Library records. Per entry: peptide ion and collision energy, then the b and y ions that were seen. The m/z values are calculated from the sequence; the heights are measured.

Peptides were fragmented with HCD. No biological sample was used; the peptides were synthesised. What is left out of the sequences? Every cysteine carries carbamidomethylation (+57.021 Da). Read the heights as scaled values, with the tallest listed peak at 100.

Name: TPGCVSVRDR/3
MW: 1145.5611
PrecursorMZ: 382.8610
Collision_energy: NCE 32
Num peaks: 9
175.12 16 y1
199.11 4 b2
290.15 1 y2
316.68 2 y5(2+)
366.21 5 y6(2+)
429.22 2 b8(2+)
446.23 16 y7(2+)
474.74 100 y8(2+)
523.26 37 y9(2+)

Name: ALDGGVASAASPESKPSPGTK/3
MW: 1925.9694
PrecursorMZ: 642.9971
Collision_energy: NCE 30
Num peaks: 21
147.11 27 y1
185.13 55 b2
300.16 26 b3
357.18 9 b4
402.23 24 y4
514.27 44 y10(2+)
557.79 24 y11(2+)
584.30 15 b7
586.32 57 y6
593.31 16 y12(2+)
628.83 15 y13(2+)
672.34 92 y14(2+)
707.86 89 y15(2+)
757.40 16 y16(2+)
785.91 24 y17(2+)
814.42 34 y18(2+)
871.93 100 y19(2+)
1027.54 81 y10
1114.57 29 y11
1185.61 25 y12
1343.68 15 y14

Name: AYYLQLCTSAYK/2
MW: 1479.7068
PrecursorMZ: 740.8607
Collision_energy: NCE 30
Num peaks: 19
147.11 14 y1
235.11 92 b2
310.18 19 y2
365.17 1 y6(2+)
381.21 11 y3
398.17 79 b3
468.25 22 y4
485.74 4 y8(2+)
511.26 10 b4
542.28 3 y9(2+)
569.29 26 y5
623.81 1 y10(2+)
639.31 5 b5
729.32 67 y6
752.40 3 b6
842.41 94 y7
970.47 100 y8
1083.55 78 y9
1246.61 40 y10

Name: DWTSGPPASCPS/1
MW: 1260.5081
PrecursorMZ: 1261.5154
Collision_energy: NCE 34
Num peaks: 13
203.10 10 y2
302.11 5 b2
363.13 11 y3
403.16 2 b3
547.21 4 b5
618.26 13 y6
644.27 4 b6
715.31 100 y7
741.32 2 b7
772.33 12 y8
812.36 7 b8
899.39 5 b9
1059.42 2 b10

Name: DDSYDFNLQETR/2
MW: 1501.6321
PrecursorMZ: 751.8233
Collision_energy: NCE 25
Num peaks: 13
175.12 10 y1
231.06 22 b2
318.09 44 b3
405.21 27 y3
533.27 29 y4
593.28 12 y9(2+)
596.18 16 b5
646.35 16 y5
760.39 57 y6
907.46 58 y7
1022.49 100 y8
1185.55 27 y9
1272.59 11 y10

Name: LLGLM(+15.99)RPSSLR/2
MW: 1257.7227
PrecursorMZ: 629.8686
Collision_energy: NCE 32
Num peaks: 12
175.12 100 y1
227.18 16 b2
284.20 18 b3
288.20 9 y2
358.21 7 y6(2+)
375.24 5 y3
397.28 3 b4
486.27 3 b9(2+)
516.78 4 y9(2+)
559.32 38 y5
971.53 3 b9
1084.62 15 b10

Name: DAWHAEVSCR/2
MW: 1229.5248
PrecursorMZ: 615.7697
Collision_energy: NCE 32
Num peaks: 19
175.12 6 y1
187.07 2 b2
335.15 2 y2
373.15 3 b3
422.18 11 y3
429.70 98 y7(2+)
448.70 1 b8(2+)
510.21 17 b4
521.25 18 y4
522.74 22 y8(2+)
558.26 9 y9(2+)
581.25 9 b5
650.29 40 y5
710.29 6 b6
721.33 100 y6
809.36 3 b7
858.39 43 y7
896.39 1 b8
1044.47 3 y8

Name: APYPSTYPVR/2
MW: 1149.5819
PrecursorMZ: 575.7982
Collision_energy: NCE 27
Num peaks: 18
169.10 28 b2
175.12 2 y1
332.16 26 b3
361.70 1 y6(2+)
371.24 4 y3
410.22 31 y7(2+)
429.21 1 b4
491.75 31 y8(2+)
516.25 1 b5
534.30 3 y4
540.28 14 y9(2+)
635.35 4 y5
722.38 11 y6
780.36 1 b7
819.44 100 y7
976.48 1 b9
982.50 22 y8
1079.55 1 y9